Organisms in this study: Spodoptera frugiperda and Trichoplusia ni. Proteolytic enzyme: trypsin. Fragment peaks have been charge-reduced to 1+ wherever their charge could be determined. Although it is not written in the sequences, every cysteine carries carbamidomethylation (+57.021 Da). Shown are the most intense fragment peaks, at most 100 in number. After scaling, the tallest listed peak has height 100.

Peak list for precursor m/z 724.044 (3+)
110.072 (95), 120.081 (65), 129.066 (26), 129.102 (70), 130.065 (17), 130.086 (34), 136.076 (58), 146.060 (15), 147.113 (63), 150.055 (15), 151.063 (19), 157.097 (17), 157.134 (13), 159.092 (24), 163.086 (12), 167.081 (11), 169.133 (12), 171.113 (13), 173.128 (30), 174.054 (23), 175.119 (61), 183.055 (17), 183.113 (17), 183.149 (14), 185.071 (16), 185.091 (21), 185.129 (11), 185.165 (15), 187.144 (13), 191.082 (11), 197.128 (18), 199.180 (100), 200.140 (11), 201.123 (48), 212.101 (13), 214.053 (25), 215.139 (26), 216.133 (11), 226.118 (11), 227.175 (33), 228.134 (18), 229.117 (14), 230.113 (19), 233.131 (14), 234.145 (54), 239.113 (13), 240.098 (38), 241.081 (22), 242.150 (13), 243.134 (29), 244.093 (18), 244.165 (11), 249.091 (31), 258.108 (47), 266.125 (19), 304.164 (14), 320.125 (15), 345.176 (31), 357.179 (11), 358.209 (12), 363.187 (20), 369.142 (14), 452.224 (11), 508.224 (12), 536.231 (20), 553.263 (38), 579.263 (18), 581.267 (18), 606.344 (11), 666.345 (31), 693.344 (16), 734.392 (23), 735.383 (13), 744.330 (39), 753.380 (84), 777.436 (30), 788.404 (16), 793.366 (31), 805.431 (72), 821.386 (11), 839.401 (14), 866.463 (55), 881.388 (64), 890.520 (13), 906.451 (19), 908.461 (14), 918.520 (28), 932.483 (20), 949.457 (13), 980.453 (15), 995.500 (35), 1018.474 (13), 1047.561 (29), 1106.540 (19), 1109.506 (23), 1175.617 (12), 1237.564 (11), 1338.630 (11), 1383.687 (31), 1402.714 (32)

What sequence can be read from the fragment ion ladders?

Taking the precursor at m/z 724.044 with its charge of 3+, we get a neutral mass of 2169.110 Da.

Reading the y ions from the C-terminus, with water plus a proton (19.018) as the start:
y1 147.113: +128.095 = K
y2 234.145: +87.032 = S
y3 363.187: +129.042 = E
y4 553.263: +190.076 = W(+3.99)
y5 666.345: +113.082 = L/I
y6 753.380: +87.035 = S
y7 866.463: +113.083 = L/I
y8 995.500: +129.037 = E
From the final y ion to the full peptide (MH+): 1174.62 = an unresolved gap

Series: b; read from: N-terminus; start: a proton (1.007):
b2 227.175: +226.168 = tentatively L/I + L/I
b? 734.392: +507.217 = an unresolved gap
b? 805.431: +71.039 = A
b? 918.520: +113.089 = L/I
b? 1047.561: +129.041 = E
b? 1175.617: +128.056 = Q

Reading, N- to C-terminus: (226.168 Da)(507.217 Da)ALEQELSLW[Trp->Kynurenin]ESK (unresolved stretches are given as masses). L = Leu or Ile.

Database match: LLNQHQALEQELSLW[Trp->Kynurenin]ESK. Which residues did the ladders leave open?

The gap of 226.168 is LL, calculated 226.168.
The gap of 507.217 is NQHQ, calculated 507.219.
Total: 2169.107 Da calculated, 2169.110 Da from the precursor.

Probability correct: 90%
Marked peaks: 110.072: immonium H, 129.102: y_1-H2O, 130.086: y_1-NH3, 147.113: y_1, 159.092: immonium W, 199.180: a_2, 216.133: y_2-H2O, 227.175: b_2, 234.145: y_2, 345.176: y_3-H2O, 363.187: y_3, 508.224: internal NQHQ, 536.231: y_4-NH3, 553.263: y_4, 666.345: y_5, 734.392: b_6, 753.380: y_6, 777.436: a_7, 788.404: b_7-NH3, 805.431: b_7, 866.463: y_7, 890.520: a_8, 906.451: y_15-H2O(2+), 918.520: b_8, 995.500: y_8, 1047.561: b_9, 1106.540: y_9-NH3, 1175.617: b_10